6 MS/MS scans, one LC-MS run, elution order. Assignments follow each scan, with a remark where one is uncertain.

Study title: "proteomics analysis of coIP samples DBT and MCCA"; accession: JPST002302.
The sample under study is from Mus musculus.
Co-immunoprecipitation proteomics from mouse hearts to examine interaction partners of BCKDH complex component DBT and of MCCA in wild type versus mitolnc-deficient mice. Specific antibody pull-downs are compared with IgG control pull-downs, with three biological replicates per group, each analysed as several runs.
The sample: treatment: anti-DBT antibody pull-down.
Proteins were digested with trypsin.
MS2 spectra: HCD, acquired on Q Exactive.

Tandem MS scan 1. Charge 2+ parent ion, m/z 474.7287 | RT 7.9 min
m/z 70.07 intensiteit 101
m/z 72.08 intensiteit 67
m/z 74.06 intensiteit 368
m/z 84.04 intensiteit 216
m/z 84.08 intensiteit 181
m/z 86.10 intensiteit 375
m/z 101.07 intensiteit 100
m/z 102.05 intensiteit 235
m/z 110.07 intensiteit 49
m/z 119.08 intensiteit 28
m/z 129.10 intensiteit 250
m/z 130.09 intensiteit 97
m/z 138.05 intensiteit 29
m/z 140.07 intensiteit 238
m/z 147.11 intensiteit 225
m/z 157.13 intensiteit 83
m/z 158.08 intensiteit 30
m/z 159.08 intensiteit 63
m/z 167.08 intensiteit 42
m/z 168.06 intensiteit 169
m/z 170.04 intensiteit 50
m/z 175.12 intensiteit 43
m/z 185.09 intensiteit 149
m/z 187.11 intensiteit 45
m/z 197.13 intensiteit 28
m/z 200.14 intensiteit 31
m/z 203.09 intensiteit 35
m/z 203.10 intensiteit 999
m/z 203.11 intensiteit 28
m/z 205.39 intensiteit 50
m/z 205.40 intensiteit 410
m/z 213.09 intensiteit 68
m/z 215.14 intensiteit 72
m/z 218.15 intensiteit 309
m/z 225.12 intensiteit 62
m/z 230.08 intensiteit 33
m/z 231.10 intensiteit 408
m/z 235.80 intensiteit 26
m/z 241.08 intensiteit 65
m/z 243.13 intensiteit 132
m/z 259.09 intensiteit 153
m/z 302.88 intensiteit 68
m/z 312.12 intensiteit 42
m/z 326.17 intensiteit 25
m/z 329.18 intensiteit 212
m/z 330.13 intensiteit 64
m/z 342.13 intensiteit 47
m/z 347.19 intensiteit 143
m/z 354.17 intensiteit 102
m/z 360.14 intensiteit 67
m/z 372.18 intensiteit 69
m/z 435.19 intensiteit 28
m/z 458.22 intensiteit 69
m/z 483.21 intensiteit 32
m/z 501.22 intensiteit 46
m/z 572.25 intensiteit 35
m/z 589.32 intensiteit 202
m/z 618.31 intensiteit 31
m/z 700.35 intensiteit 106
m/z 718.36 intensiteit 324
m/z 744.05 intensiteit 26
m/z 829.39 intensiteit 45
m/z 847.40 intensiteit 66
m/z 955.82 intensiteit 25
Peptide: TEELEEAK
How sure: 99%
Intensity explained: 73% | Backbone bonds with an ion: 6 of 7 | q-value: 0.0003 | Order not shown by the fragments: L4-E5
Explained peaks:
m/z 70.07 intensiteit 101 n/a
m/z 72.08 intensiteit 67 n/a
m/z 74.06 intensiteit 368 a1
m/z 84.04 intensiteit 216 imm E-H2O
m/z 84.08 intensiteit 181 imm K-NH3
m/z 86.10 intensiteit 375 imm L/I
m/z 101.07 intensiteit 100 n/a
m/z 102.05 intensiteit 235 imm E
m/z 110.07 intensiteit 49 n/a
m/z 119.08 intensiteit 28 n/a
m/z 129.10 intensiteit 250 y1-H2O
m/z 130.09 intensiteit 97 y1-NH3
m/z 138.05 intensiteit 29 n/a
m/z 140.07 intensiteit 238 n/a
m/z 147.11 intensiteit 225 y1
m/z 157.13 intensiteit 83 n/a
m/z 158.08 intensiteit 30 n/a
m/z 159.08 intensiteit 63 n/a
m/z 167.08 intensiteit 42 n/a
m/z 168.06 intensiteit 169 n/a
m/z 170.04 intensiteit 50 n/a
m/z 175.12 intensiteit 43 n/a
m/z 185.09 intensiteit 149 n/a
m/z 187.11 intensiteit 45 n/a
m/z 197.13 intensiteit 28 n/a
m/z 200.14 intensiteit 31 y2-H2O
m/z 203.09 intensiteit 35 n/a
m/z 203.10 intensiteit 999 a2
m/z 203.11 intensiteit 28 n/a
m/z 205.39 intensiteit 50 n/a
m/z 205.40 intensiteit 410 n/a
m/z 213.09 intensiteit 68 b2-H2O
m/z 215.14 intensiteit 72 internal EL-CO
m/z 218.15 intensiteit 309 y2
m/z 225.12 intensiteit 62 internal EL-H2O
m/z 230.08 intensiteit 33 n/a
m/z 231.10 intensiteit 408 b2
m/z 235.80 intensiteit 26 n/a
m/z 241.08 intensiteit 65 internal EE-H2O
m/z 243.13 intensiteit 132 internal EL
m/z 259.09 intensiteit 153 internal EE
m/z 302.88 intensiteit 68 n/a
m/z 312.12 intensiteit 42 internal EEA-H2O
m/z 326.17 intensiteit 25 n/a
m/z 329.18 intensiteit 212 y3-H2O
m/z 330.13 intensiteit 64 internal EEA
m/z 342.13 intensiteit 47 b3-H2O
m/z 347.19 intensiteit 143 y3
m/z 354.17 intensiteit 102 internal EEL-H2O
m/z 360.14 intensiteit 67 b3
m/z 372.18 intensiteit 69 internal EEL
m/z 435.19 intensiteit 28 n/a
m/z 458.22 intensiteit 69 y4-H2O
m/z 483.21 intensiteit 32 n/a
m/z 501.22 intensiteit 46 internal EELE
m/z 572.25 intensiteit 35 n/a
m/z 589.32 intensiteit 202 y5
m/z 618.31 intensiteit 31 n/a
m/z 700.35 intensiteit 106 y6-H2O
m/z 718.36 intensiteit 324 y6
m/z 744.05 intensiteit 26 n/a
m/z 829.39 intensiteit 45 y7-H2O
m/z 847.40 intensiteit 66 y7
m/z 955.82 intensiteit 25 n/a

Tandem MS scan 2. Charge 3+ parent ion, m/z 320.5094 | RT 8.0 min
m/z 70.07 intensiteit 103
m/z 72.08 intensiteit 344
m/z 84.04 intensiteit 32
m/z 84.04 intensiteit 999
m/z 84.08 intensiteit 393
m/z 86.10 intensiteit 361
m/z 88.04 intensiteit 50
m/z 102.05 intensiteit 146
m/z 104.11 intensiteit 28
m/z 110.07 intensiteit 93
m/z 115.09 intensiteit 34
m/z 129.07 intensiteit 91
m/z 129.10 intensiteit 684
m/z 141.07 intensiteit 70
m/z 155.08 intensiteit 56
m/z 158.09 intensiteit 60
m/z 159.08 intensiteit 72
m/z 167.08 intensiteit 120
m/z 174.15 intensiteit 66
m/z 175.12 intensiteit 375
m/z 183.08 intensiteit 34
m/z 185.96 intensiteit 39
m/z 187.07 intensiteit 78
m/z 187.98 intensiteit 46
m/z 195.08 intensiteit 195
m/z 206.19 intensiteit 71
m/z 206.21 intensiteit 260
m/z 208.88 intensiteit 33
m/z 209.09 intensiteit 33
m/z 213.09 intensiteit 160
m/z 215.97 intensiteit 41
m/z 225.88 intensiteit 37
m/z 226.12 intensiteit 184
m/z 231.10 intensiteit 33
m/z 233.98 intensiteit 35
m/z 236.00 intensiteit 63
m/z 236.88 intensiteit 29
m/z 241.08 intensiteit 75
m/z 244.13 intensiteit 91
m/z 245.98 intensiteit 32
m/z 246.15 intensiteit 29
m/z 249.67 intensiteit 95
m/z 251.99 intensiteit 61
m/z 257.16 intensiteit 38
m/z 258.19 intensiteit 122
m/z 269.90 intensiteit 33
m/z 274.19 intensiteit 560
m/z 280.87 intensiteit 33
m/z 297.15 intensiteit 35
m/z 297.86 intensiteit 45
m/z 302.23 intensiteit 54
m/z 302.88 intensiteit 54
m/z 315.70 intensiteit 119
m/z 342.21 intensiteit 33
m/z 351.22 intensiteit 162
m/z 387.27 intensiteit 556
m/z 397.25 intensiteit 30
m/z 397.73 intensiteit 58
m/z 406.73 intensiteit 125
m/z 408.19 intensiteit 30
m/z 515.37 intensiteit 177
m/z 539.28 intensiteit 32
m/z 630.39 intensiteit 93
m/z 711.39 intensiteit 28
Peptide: EEADKLVR
How sure: 99%
Intensity explained: 62% | Backbone bonds with an ion: 6 of 7 | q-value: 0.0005 | Order not shown by the fragments: none
Explained peaks:
m/z 70.07 intensiteit 103 n/a
m/z 72.08 intensiteit 344 imm V
m/z 84.04 intensiteit 32 n/a
m/z 84.04 intensiteit 999 imm E-H2O
m/z 84.08 intensiteit 393 imm K-NH3
m/z 86.10 intensiteit 361 imm L/I
m/z 88.04 intensiteit 50 imm D
m/z 102.05 intensiteit 146 a1
m/z 104.11 intensiteit 28 n/a
m/z 110.07 intensiteit 93 n/a
m/z 115.09 intensiteit 34 n/a
m/z 129.07 intensiteit 91 n/a
m/z 129.10 intensiteit 684 n/a
m/z 141.07 intensiteit 70 n/a
m/z 155.08 intensiteit 56 n/a
m/z 158.09 intensiteit 60 y1-NH3
m/z 159.08 intensiteit 72 internal AD-CO
m/z 167.08 intensiteit 120 n/a
m/z 174.15 intensiteit 66 n/a
m/z 175.12 intensiteit 375 y1
m/z 183.08 intensiteit 34 n/a
m/z 185.96 intensiteit 39 n/a
m/z 187.07 intensiteit 78 internal AD
m/z 187.98 intensiteit 46 n/a
m/z 195.08 intensiteit 195 n/a
m/z 206.19 intensiteit 71 n/a
m/z 206.21 intensiteit 260 n/a
m/z 208.88 intensiteit 33 n/a
m/z 209.09 intensiteit 33 n/a
m/z 213.09 intensiteit 160 n/a
m/z 215.97 intensiteit 41 n/a
m/z 225.88 intensiteit 37 n/a
m/z 226.12 intensiteit 184 n/a
m/z 231.10 intensiteit 33 a2
m/z 233.98 intensiteit 35 n/a
m/z 236.00 intensiteit 63 n/a
m/z 236.88 intensiteit 29 n/a
m/z 241.08 intensiteit 75 b2-H2O
m/z 244.13 intensiteit 91 internal DK
m/z 245.98 intensiteit 32 n/a
m/z 246.15 intensiteit 29 n/a
m/z 249.67 intensiteit 95 y4-NH3(2+)
m/z 251.99 intensiteit 61 n/a
m/z 257.16 intensiteit 38 y2-NH3
m/z 258.19 intensiteit 122 y4(2+)
m/z 269.90 intensiteit 33 n/a
m/z 274.19 intensiteit 560 y2
m/z 280.87 intensiteit 33 n/a
m/z 297.15 intensiteit 35 n/a
m/z 297.86 intensiteit 45 n/a
m/z 302.23 intensiteit 54 n/a
m/z 302.88 intensiteit 54 n/a
m/z 315.70 intensiteit 119 y5(2+)
m/z 342.21 intensiteit 33 y6-H2O(2+)
m/z 351.22 intensiteit 162 y6(2+)
m/z 387.27 intensiteit 556 y3
m/z 397.25 intensiteit 30 n/a
m/z 397.73 intensiteit 58 n/a
m/z 406.73 intensiteit 125 y7-H2O(2+)
m/z 408.19 intensiteit 30 n/a
m/z 515.37 intensiteit 177 y4
m/z 539.28 intensiteit 32 n/a
m/z 630.39 intensiteit 93 y5
m/z 711.39 intensiteit 28 n/a

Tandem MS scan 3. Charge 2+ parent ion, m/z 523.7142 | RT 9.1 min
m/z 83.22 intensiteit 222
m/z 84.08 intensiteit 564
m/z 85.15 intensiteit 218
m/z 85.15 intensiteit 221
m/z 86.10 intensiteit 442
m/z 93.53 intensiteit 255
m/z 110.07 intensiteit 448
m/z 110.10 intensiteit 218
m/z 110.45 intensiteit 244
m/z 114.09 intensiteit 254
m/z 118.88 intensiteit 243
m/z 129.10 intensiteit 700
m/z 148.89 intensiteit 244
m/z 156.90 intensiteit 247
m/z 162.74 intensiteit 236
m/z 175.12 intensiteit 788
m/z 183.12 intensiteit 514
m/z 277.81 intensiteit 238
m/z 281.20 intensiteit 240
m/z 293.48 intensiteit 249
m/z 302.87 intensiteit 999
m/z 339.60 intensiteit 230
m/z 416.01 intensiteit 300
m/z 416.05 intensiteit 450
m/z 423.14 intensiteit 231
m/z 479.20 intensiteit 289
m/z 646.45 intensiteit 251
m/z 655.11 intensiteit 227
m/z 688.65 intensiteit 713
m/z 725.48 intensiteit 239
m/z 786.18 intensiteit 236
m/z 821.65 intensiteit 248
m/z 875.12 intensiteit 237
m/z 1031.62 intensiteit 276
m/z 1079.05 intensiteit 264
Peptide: no peptide assigned

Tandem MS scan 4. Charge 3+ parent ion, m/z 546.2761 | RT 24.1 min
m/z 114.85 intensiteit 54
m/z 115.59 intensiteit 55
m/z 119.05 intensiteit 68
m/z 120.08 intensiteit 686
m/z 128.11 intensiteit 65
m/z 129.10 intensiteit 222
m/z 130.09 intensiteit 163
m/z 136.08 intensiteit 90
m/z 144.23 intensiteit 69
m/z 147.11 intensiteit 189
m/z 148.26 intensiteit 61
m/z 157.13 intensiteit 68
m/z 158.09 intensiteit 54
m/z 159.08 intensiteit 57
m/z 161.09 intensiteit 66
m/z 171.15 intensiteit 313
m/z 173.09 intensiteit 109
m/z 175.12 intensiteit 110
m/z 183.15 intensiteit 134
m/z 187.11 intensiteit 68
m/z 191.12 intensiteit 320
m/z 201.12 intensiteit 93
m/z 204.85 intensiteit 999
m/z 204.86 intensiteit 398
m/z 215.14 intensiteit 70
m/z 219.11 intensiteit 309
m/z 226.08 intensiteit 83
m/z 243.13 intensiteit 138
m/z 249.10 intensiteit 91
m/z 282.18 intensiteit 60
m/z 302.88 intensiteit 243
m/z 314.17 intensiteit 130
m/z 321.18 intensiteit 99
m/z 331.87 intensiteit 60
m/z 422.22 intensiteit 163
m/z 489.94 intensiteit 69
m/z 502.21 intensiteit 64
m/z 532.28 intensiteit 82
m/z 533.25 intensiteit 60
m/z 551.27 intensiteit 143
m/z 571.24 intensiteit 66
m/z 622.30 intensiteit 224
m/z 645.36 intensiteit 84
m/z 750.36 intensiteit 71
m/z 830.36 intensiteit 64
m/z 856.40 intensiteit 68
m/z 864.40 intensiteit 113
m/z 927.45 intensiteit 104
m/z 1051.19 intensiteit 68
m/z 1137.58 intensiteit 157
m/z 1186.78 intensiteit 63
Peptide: AFLEALQNQAETSSK
How sure: 99%
Intensity explained: 42% | Backbone bonds with an ion: 10 of 14 | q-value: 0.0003 | Order not shown by the fragments: A1-F2, L3-A5
Explained peaks:
m/z 114.85 intensiteit 54 n/a
m/z 115.59 intensiteit 55 n/a
m/z 119.05 intensiteit 68 n/a
m/z 120.08 intensiteit 686 imm F
m/z 128.11 intensiteit 65 n/a
m/z 129.10 intensiteit 222 y1-H2O
m/z 130.09 intensiteit 163 y1-NH3
m/z 136.08 intensiteit 90 n/a
m/z 144.23 intensiteit 69 n/a
m/z 147.11 intensiteit 189 y1
m/z 148.26 intensiteit 61 n/a
m/z 157.13 intensiteit 68 n/a
m/z 158.09 intensiteit 54 n/a
m/z 159.08 intensiteit 57 n/a
m/z 161.09 intensiteit 66 y3(2+)
m/z 171.15 intensiteit 313 n/a
m/z 173.09 intensiteit 109 n/a
m/z 175.12 intensiteit 110 n/a
m/z 183.15 intensiteit 134 n/a
m/z 187.11 intensiteit 68 n/a
m/z 191.12 intensiteit 320 a2
m/z 201.12 intensiteit 93 n/a
m/z 204.85 intensiteit 999 n/a
m/z 204.86 intensiteit 398 n/a
m/z 215.14 intensiteit 70 n/a
m/z 219.11 intensiteit 309 b2
m/z 226.08 intensiteit 83 n/a
m/z 243.13 intensiteit 138 n/a
m/z 249.10 intensiteit 91 n/a
m/z 282.18 intensiteit 60 n/a
m/z 302.88 intensiteit 243 n/a
m/z 314.17 intensiteit 130 internal LEA
m/z 321.18 intensiteit 99 y3
m/z 331.87 intensiteit 60 n/a
m/z 422.22 intensiteit 163 y4
m/z 489.94 intensiteit 69 n/a
m/z 502.21 intensiteit 64 n/a
m/z 532.28 intensiteit 82 b5
m/z 533.25 intensiteit 60 y5-H2O
m/z 551.27 intensiteit 143 y5
m/z 571.24 intensiteit 66 n/a
m/z 622.30 intensiteit 224 y6
m/z 645.36 intensiteit 84 b6
m/z 750.36 intensiteit 71 y7
m/z 830.36 intensiteit 64 n/a
m/z 856.40 intensiteit 68 n/a
m/z 864.40 intensiteit 113 y8
m/z 927.45 intensiteit 104 n/a
m/z 1051.19 intensiteit 68 n/a
m/z 1137.58 intensiteit 157 n/a
m/z 1186.78 intensiteit 63 n/a

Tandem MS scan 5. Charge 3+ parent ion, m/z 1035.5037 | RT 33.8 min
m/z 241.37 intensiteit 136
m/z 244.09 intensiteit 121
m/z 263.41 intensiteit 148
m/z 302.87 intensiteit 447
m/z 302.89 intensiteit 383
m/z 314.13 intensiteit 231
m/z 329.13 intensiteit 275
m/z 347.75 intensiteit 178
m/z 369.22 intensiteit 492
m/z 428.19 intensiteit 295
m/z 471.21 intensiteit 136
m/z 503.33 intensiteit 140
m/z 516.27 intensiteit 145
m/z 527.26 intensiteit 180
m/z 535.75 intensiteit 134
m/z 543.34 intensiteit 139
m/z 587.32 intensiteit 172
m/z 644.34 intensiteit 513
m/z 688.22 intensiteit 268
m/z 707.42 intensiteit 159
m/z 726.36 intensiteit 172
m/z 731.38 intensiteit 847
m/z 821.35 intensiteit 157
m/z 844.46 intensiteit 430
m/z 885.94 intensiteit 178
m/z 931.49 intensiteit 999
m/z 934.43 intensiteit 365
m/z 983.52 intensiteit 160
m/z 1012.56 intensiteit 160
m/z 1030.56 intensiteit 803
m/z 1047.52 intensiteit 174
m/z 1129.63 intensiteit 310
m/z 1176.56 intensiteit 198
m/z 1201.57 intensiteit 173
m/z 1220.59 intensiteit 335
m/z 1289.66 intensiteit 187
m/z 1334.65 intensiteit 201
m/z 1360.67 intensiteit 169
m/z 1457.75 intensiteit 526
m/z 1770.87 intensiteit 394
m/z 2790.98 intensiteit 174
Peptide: M[+15.9949]GVEAVM[+15.9949]ALLEGTPDTPAC[+57.0215]VVSLSGNQAVR
How sure: 90%
Intensity explained: 63% | Backbone bonds with an ion: 14 of 29 | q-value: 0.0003 | Order not shown by the fragments: M1-A8, G12-T13, P14-T16, P17-A18, N26-R30
Explained peaks:
m/z 241.37 intensiteit 136 n/a
m/z 244.09 intensiteit 121 n/a
m/z 263.41 intensiteit 148 n/a
m/z 302.87 intensiteit 447 n/a
m/z 302.89 intensiteit 383 n/a
m/z 314.13 intensiteit 231 internal TPD
m/z 329.13 intensiteit 275 internal PAC[+57.0215]
m/z 347.75 intensiteit 178 n/a
m/z 369.22 intensiteit 492 n/a
m/z 428.19 intensiteit 295 internal PAC[+57.0215]V
m/z 471.21 intensiteit 136 n/a
m/z 503.33 intensiteit 140 n/a
m/z 516.27 intensiteit 145 n/a
m/z 527.26 intensiteit 180 internal PAC[+57.0215]VV
m/z 535.75 intensiteit 134 n/a
m/z 543.34 intensiteit 139 n/a
m/z 587.32 intensiteit 172 y5
m/z 644.34 intensiteit 513 y6
m/z 688.22 intensiteit 268 n/a
m/z 707.42 intensiteit 159 n/a
m/z 726.36 intensiteit 172 n/a
m/z 731.38 intensiteit 847 y7
m/z 821.35 intensiteit 157 b8
m/z 844.46 intensiteit 430 y8
m/z 885.94 intensiteit 178 y17(2+)
m/z 931.49 intensiteit 999 y9
m/z 934.43 intensiteit 365 b9
m/z 983.52 intensiteit 160 b10-CH4SO
m/z 1012.56 intensiteit 160 n/a
m/z 1030.56 intensiteit 803 y10
m/z 1047.52 intensiteit 174 b10
m/z 1129.63 intensiteit 310 y11
m/z 1176.56 intensiteit 198 b11
m/z 1201.57 intensiteit 173 n/a
m/z 1220.59 intensiteit 335 n/a
m/z 1289.66 intensiteit 187 y12
m/z 1334.65 intensiteit 201 n/a
m/z 1360.67 intensiteit 169 n/a
m/z 1457.75 intensiteit 526 y14
m/z 1770.87 intensiteit 394 y17
m/z 2790.98 intensiteit 174 n/a

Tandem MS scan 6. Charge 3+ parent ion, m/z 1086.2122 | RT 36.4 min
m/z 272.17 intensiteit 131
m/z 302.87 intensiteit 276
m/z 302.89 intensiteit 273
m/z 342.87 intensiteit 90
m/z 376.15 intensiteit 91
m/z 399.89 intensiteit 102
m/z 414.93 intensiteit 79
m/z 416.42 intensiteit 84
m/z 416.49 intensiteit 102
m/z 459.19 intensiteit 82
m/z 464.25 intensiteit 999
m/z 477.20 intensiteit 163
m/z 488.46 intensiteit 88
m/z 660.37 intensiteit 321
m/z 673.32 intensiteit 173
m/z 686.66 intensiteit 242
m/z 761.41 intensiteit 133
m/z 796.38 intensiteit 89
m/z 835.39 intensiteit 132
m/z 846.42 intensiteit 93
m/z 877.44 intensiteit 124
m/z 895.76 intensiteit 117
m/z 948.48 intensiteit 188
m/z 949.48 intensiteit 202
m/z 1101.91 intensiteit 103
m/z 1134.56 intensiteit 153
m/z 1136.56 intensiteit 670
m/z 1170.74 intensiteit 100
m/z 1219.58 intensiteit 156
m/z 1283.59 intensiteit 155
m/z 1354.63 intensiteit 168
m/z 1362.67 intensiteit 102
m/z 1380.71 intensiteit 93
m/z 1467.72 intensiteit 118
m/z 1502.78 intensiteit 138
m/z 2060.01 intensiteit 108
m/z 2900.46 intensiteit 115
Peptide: VEHTPDGVLWLDTQVVLAM[+15.9949]PYDTPVPGYK
How sure: 90%
Intensity explained: 58% | Backbone bonds with an ion: 12 of 28 | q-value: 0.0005 | Order not shown by the fragments: V1-V8, L11-D12, T13-Q14, P20-D22, P24-V25, P26-K29
Explained peaks:
m/z 272.17 intensiteit 131 n/a
m/z 302.87 intensiteit 276 n/a
m/z 302.89 intensiteit 273 n/a
m/z 342.87 intensiteit 90 n/a
m/z 376.15 intensiteit 91 internal PYD
m/z 399.89 intensiteit 102 n/a
m/z 414.93 intensiteit 79 n/a
m/z 416.42 intensiteit 84 n/a
m/z 416.49 intensiteit 102 n/a
m/z 459.19 intensiteit 82 n/a
m/z 464.25 intensiteit 999 y4
m/z 477.20 intensiteit 163 internal PYDT
m/z 488.46 intensiteit 88 n/a
m/z 660.37 intensiteit 321 y6
m/z 673.32 intensiteit 173 internal PYDTPV
m/z 686.66 intensiteit 242 n/a
m/z 761.41 intensiteit 133 y7
m/z 796.38 intensiteit 89 b14(2+)
m/z 835.39 intensiteit 132 b8
m/z 846.42 intensiteit 93 n/a
m/z 877.44 intensiteit 124 n/a
m/z 895.76 intensiteit 117 n/a
m/z 948.48 intensiteit 188 b9
m/z 949.48 intensiteit 202 n/a
m/z 1101.91 intensiteit 103 n/a
m/z 1134.56 intensiteit 153 b10
m/z 1136.56 intensiteit 670 y10
m/z 1170.74 intensiteit 100 n/a
m/z 1219.58 intensiteit 156 n/a
m/z 1283.59 intensiteit 155 y11
m/z 1354.63 intensiteit 168 y12
m/z 1362.67 intensiteit 102 b12
m/z 1380.71 intensiteit 93 n/a
m/z 1467.72 intensiteit 118 y13
m/z 1502.78 intensiteit 138 y14-CH4SO
m/z 2060.01 intensiteit 108 n/a
m/z 2900.46 intensiteit 115 n/a